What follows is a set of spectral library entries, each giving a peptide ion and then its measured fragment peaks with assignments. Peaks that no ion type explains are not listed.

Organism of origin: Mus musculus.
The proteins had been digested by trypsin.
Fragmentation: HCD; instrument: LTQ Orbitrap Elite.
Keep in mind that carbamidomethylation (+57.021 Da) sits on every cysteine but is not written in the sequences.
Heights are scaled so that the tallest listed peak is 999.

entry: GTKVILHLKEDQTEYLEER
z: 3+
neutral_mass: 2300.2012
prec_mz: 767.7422
data:
- mass: 136.076
  ab: 999
  ion: "imm. Y"
- mass: 175.119
  ab: 477
  ion: "y1"
- mass: 304.164
  ab: 231
  ion: "y2"
- mass: 364.235
  ab: 156
  ion: "internal ILH"
- mass: 368.231
  ab: 123
  ion: "b4-18"
- mass: 386.241
  ab: 248
  ion: "b4"
- mass: 546.290
  ab: 186
  ion: "y4"
- mass: 709.355
  ab: 205
  ion: "y5"
- mass: 720.342
  ab: 122
  ion: "y11^2"
- mass: 762.071
  ab: 138
  ion: "p-17^3"
- mass: 838.398
  ab: 200
  ion: "y6"
- mass: 845.415
  ab: 249
  ion: "y13^2"
- mass: 901.950
  ab: 235
  ion: "y14^2"
- mass: 939.448
  ab: 218
  ion: "y7"
- mass: 958.505
  ab: 212
  ion: "y15^2"
- mass: 959.004
  ab: 346
  ion: "y15^2 13C"
- mass: 1008.035
  ab: 257
  ion: "y16^2"
- mass: 1067.495
  ab: 130
  ion: "y8"
- mass: 1182.536
  ab: 150
  ion: "y9"
- mass: 1311.583
  ab: 257
  ion: "y10"
- mass: 1439.666
  ab: 194
  ion: "y11"
Chance of being right: 99%

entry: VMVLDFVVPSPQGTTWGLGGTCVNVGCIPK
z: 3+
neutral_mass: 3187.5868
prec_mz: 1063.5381
data:
- mass: 120.081
  ab: 280
  ion: "imm. F"
- mass: 129.102
  ab: 355
  ion: "y1-18"
- mass: 147.113
  ab: 160
  ion: "y1"
- mass: 159.092
  ab: 256
  ion: "imm. W"
- mass: 231.115
  ab: 248
  ion: "b2"
- mass: 244.166
  ab: 999
  ion: "y2"
- mass: 330.185
  ab: 173
  ion: "b3"
- mass: 346.210
  ab: 189
  ion: "internal FVV"
- mass: 357.249
  ab: 181
  ion: "y3"
- mass: 475.255
  ab: 167
  ion: "internal VLDF"
- mass: 574.307
  ab: 332
  ion: "y5"
- mass: 673.373
  ab: 303
  ion: "y6"
- mass: 705.363
  ab: 328
  ion: "b6"
- mass: 787.414
  ab: 323
  ion: "y7"
- mass: 804.430
  ab: 358
  ion: "b7"
- mass: 903.492
  ab: 134
  ion: "b8"
- mass: 1046.529
  ab: 255
  ion: "y9"
- mass: 1051.512
  ab: 133
  ion: "y20^2"
- mass: 1052.020
  ab: 294
  ion: "y20^2 13C"
- mass: 1135.056
  ab: 137
  ion: "y22-17^2"
- mass: 1135.552
  ab: 212
  ion: "y22-17^2 13C"
- mass: 1143.560
  ab: 292
  ion: "y22^2"
- mass: 1204.586
  ab: 221
  ion: "y11"
- mass: 1261.604
  ab: 431
  ion: "y12"
- mass: 1431.698
  ab: 213
  ion: "y14"
Chance of being right: 99%

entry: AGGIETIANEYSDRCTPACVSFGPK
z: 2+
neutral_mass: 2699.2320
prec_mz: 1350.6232
data:
- mass: 226.155
  ab: 150
  ion: "y2-18"
- mass: 244.165
  ab: 353
  ion: "y2"
- mass: 271.178
  ab: 214
  ion: "a4"
- mass: 299.171
  ab: 162
  ion: "b4"
- mass: 301.187
  ab: 751
  ion: "y3"
- mass: 329.130
  ab: 98
  ion: "internal PAC"
- mass: 448.256
  ab: 552
  ion: "y4"
- mass: 511.255
  ab: 264
  ion: "b6-18"
- mass: 529.258
  ab: 205
  ion: "b6"
- mass: 535.288
  ab: 999
  ion: "y5"
- mass: 624.337
  ab: 200
  ion: "b7-18"
- mass: 634.355
  ab: 162
  ion: "y6"
- mass: 794.384
  ab: 114
  ion: "y7"
- mass: 962.475
  ab: 467
  ion: "y9"
- mass: 1029.953
  ab: 263
  ion: "y18^2"
- mass: 1063.523
  ab: 121
  ion: "y10"
- mass: 1137.012
  ab: 266
  ion: "y20^2"
- mass: 1286.604
  ab: 193
  ion: "y23^2"
- mass: 1341.609
  ab: 784
  ion: "p-18^2"
- mass: 1379.650
  ab: 609
  ion: "y12"
- mass: 1738.763
  ab: 307
  ion: "b16"
- mass: 1744.753
  ab: 211
  ion: "y15"
Chance of being right: 99%

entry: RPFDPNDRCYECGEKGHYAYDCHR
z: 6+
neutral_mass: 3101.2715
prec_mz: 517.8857
data:
- mass: 120.081
  ab: 315
  ion: "imm. F"
- mass: 133.043
  ab: 287
  ion: "imm. C(cam)"
- mass: 136.076
  ab: 933
  ion: "imm. Y"
- mass: 175.119
  ab: 501
  ion: "y1"
- mass: 236.608
  ab: 180
  ion: "y3^2"
- mass: 237.135
  ab: 134
  ion: "b2-17"
- mass: 254.161
  ab: 352
  ion: "b2"
- mass: 312.178
  ab: 126
  ion: "y2"
- mass: 401.230
  ab: 297
  ion: "b3"
- mass: 411.174
  ab: 127
  ion: "y6^2"
- mass: 472.210
  ab: 282
  ion: "y3"
- mass: 492.700
  ab: 214
  ion: "y7^2"
- mass: 498.224
  ab: 154
  ion: "y12^3"
- mass: 516.258
  ab: 999
  ion: "b4"
- mass: 551.563
  ab: 214
  ion: "y13^3"
- mass: 579.763
  ab: 163
  ion: "b9^2"
- mass: 587.238
  ab: 350
  ion: "y4"
- mass: 725.817
  ab: 156
  ion: "b11^2"
- mass: 750.302
  ab: 431
  ion: "y5"
- mass: 821.343
  ab: 335
  ion: "y6"
- mass: 984.403
  ab: 129
  ion: "y7"
Chance of being right: 99%